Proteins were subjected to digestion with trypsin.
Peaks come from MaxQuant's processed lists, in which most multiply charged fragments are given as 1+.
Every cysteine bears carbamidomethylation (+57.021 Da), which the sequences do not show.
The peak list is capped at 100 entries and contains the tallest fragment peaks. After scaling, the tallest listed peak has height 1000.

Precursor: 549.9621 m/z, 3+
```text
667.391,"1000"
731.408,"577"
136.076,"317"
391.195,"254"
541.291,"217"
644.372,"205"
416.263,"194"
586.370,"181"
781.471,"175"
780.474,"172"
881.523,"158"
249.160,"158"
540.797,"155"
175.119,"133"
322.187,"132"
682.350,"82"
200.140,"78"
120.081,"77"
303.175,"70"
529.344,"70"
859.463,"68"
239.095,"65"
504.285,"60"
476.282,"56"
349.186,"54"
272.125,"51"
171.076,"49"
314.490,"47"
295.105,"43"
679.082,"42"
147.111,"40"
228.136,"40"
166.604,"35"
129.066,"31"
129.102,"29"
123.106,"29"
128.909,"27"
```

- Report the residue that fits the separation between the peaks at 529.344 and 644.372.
  Gap of 115.028 observed, consistent with residue mass 115.027 for aspartate (D).

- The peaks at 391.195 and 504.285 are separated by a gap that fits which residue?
  Between the peaks lies a gap of 113.090, matching leucine or isoleucine (L/I), for which the residue mass is 113.084.

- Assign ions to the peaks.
  m/z 175.119: y1
m/z 303.175: y2
m/z 416.263: y3
m/z 529.344: y4
m/z 644.372: y5
m/z 731.408: y6
m/z 859.463: y7
m/z 391.195: b3
m/z 504.285: b4
m/z 249.160: a2
m/z 200.140: internal LN-CO
m/z 228.136: internal LN
m/z 136.076: Imm-Y

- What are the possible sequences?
  YLNLPSTQSDILQR, probability 99%

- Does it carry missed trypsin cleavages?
  The peptide contains none.